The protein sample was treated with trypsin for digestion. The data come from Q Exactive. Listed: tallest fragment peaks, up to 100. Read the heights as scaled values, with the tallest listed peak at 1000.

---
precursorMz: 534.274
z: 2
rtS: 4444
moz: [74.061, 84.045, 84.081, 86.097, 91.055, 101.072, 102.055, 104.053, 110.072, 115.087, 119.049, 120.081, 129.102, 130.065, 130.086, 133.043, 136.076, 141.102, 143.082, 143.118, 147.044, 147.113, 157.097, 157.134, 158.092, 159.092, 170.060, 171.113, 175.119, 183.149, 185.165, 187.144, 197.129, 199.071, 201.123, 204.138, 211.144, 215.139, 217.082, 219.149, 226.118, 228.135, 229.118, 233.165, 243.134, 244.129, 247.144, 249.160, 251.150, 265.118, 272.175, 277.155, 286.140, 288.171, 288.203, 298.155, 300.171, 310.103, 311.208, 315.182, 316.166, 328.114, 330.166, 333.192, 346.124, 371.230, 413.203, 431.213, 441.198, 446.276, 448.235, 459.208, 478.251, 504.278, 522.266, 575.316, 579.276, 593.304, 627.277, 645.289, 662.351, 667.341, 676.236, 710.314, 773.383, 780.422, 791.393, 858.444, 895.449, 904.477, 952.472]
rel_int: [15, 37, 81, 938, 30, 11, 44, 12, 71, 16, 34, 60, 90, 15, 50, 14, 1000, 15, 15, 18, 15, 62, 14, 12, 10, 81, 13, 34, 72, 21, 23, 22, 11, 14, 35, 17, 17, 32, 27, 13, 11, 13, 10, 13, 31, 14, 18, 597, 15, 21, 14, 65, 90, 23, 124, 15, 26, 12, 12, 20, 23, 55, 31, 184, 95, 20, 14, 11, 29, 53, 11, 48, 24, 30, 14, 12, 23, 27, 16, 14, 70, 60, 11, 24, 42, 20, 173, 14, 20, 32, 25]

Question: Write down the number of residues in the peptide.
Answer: Peptide length = 8 residues.

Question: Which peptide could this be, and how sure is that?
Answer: YIESELWK
Conf.: 99%

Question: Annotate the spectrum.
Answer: 84.045 -> Imm-E-H2O, 84.081 -> Imm-K-NH3, 86.097 -> Imm-L/I, 102.055 -> Imm-E, 129.102 -> y(1)-H2O, 130.086 -> y(1)-NH3, 136.076 -> Imm-Y, 147.113 -> y(1), 159.092 -> Imm-W, 199.071 -> int ES-H2O, 215.139 -> int IE-CO, 217.082 -> int ES, 243.134 -> int IE, 249.160 -> a(2), 272.175 -> int LW-CO, 277.155 -> b(2), 300.171 -> int LW, 315.182 -> y(2)-H2O, 316.166 -> y(2)-NH3, 328.114 -> int ESE-H2O, 330.166 -> int IES, 333.192 -> y(2), 346.124 -> int ESE, 446.276 -> y(3), 459.208 -> int IESE, 575.316 -> y(4), 662.351 -> y(5), 773.383 -> y(6)-H2O, 791.393 -> y(6), 904.477 -> y(7)
Another precursor seems to contribute: IGDLYTDLR [z=2] - 171.113 -> b(2), 175.119 -> y(1), 286.140 -> b(3), 288.203 -> y(2), 504.278 -> y(4), 667.341 -> y(5), 780.422 -> y(6), 895.449 -> y(7), 952.472 -> y(8)